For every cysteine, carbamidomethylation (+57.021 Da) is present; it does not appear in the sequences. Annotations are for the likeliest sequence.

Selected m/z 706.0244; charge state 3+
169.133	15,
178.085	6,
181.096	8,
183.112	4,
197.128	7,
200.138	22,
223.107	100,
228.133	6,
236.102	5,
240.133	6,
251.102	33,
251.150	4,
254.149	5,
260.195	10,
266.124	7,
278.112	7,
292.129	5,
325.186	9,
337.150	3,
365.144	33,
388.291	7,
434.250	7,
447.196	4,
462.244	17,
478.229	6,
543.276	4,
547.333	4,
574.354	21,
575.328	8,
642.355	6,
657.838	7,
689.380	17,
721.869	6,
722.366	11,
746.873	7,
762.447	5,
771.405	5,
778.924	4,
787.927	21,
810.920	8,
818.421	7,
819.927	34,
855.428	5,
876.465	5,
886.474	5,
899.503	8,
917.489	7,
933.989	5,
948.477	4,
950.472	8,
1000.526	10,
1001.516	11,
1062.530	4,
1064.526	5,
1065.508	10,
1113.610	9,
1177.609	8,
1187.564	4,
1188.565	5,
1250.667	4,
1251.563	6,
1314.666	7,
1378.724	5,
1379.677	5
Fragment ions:
ion	m/z
y2 +IK	260.195
y3 +K	388.291
y5 +GE	574.354
y6 +N(deam)	689.380
y7 +E	818.421
y8 +V	917.489
y9 +M(ox)	1064.526
y10 +L	1177.609
y11 +H	1314.666
y11^2	657.838
y13^2 +GA	721.869
y14^2 +V	771.405
y15^2 +P	819.927
y16^2 +L	876.465
b2 +SY	251.102
b3 +N	365.144
b4 +L	478.229
y9-CH4SO	1000.526
y10-CH4SO	1113.610
y11-CH4SO	1250.667
y13-CH4SO	1378.724
y15-CH4SO^2	787.927
y15-H2O^2	810.920
a2	223.107
a3	337.150
internal PV-CO	169.133
internal PV	197.128
internal NL-CO	200.138
internal NL	228.133
internal HL	251.150
internal PVG	254.149
internal GAH	266.124
internal YN	278.112
internal NLP	325.186
internal PVGAH	462.244
internal PVGAHL	575.328
Top hit: SYNLPVGAHLM(ox)VEN(deam)GEKIK [near certain]
Modified residues: oxidation on M11 and deamidation on N14
Molecular formula: C93H150N24O30S
Theoretical neutral mass: 2115.0670 Da
Order not fixed by the main ion series: S1-Y2, G7-A8, G15-E16, I18-K19

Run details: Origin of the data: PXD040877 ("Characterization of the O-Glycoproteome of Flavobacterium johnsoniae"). The sample analysed here came from Flavobacterium johnsoniae UW101. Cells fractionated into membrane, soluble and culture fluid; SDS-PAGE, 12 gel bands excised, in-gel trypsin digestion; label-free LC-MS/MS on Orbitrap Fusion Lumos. The sample: strain: UW101; material: soluble fraction; extract: SDS-PAGE gel bands, trypsin digest. The proteins had been digested by trypsin. Recorded on Orbitrap Fusion Lumos.